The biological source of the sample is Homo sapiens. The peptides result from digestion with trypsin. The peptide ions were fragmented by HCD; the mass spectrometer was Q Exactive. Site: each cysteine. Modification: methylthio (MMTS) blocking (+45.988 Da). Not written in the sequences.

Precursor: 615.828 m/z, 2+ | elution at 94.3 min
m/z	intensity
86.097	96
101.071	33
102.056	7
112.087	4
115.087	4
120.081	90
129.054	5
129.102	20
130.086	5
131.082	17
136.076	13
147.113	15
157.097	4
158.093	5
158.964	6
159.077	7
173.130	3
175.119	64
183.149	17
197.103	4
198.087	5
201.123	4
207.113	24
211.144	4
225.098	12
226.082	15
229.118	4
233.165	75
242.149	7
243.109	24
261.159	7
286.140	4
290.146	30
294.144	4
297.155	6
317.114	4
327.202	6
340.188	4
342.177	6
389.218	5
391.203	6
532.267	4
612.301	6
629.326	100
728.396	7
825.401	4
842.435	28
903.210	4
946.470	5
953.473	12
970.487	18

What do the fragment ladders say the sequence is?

The neutral mass of the precursor (m/z 615.828, 2+) is 1229.641 Da.

From a start of water plus a proton (19.018), the y ions read from the C-terminal end:
y1 175.119: +156.101 = R
y2 290.146: +115.027 = D
y4 532.267: +242.121 = a mass that would fit E + L/I, or K + N, or N + Q
y5 629.326: +97.059 = P
y6 728.396: +99.070 = V
y7 842.435: +114.039 = N
y8 970.487: +128.052 = Q
Taking the last y ion from MH+ leaves 260.16 = a mass that would fit F + L/I

Series: b; read from: N-terminus; start: a proton (1.007):
b2 261.159: +260.152 = a mass that would fit F + L/I
b3 389.218: +128.059 = Q

Together the steps give [260.152]QNVP[242.121]DR, with each open stretch written as its mass.

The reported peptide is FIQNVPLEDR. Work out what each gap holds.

Gap 260.152 -> FI (260.152)
Gap 242.121 -> LE (242.127)
Whole peptide: calculated 1229.640 Da, measured 1229.641.

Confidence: firm, 99%
Ion assignments: 629.326 (y5); 86.097 (Imm-L/I); 120.081 (Imm-F); 233.165 (a2); 175.119 (y1); 101.071 (Imm-Q); 290.146 (y2); 842.435 (y7); 243.109 (internal QN); 970.487 (y8); 183.149 (internal PL-CO); 953.473 (y8-NH3); 728.396 (y6); 261.159 (b2); 102.056 (Imm-E); 242.149 (internal IQ); 342.177 (internal QNV); 612.301 (y5-NH3); 389.218 (b3); 158.093 (y1-NH3); 532.267 (y4); 340.188 (internal PLE); 211.144 (internal PL); 825.401 (y7-NH3); 112.087 (Imm-R-NH3)